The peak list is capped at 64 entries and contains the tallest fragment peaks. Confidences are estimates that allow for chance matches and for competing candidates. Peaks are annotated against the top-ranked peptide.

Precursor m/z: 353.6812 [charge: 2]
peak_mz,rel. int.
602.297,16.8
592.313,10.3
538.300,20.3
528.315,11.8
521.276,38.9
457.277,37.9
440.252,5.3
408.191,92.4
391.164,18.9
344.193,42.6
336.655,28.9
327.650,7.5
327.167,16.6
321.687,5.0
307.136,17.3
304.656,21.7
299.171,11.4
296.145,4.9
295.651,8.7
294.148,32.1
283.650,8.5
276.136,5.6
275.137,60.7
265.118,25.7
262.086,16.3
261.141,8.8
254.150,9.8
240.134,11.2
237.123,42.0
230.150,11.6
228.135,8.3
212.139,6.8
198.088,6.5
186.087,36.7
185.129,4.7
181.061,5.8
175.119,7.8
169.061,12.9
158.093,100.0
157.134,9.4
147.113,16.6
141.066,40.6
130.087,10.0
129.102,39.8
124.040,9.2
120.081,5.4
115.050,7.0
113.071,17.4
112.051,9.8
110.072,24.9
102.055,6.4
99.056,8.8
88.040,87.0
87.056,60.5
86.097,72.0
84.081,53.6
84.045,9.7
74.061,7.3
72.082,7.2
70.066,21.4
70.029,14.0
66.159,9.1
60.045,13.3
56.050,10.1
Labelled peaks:
  147.11 y1
  521.28 y5
  261.14 y5^2
  592.31 y6
  186.09 b2
  129.10 y1-H2O
  130.09 y1-NH3
  169.06 b2-NH3
  87.06 a1
  158.09 a2
  74.06 immonium T
  84.08 immonium K-NH3
Putative IDs:
* NATAAMK: more likely than not
Observed mass: 705.348 Da

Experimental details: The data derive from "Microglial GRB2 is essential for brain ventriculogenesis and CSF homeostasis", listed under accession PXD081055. Sample species: Mus musculus. Experimental condition: material: whole brain; genotype: microglia-specific Grb2 knockout (Cx3cr1-Cre Grb2 fl/fl); health: hydrocephalus. The proteins had been digested by trypsin. How were the spectra acquired? On Q Exactive Plus, using HCD.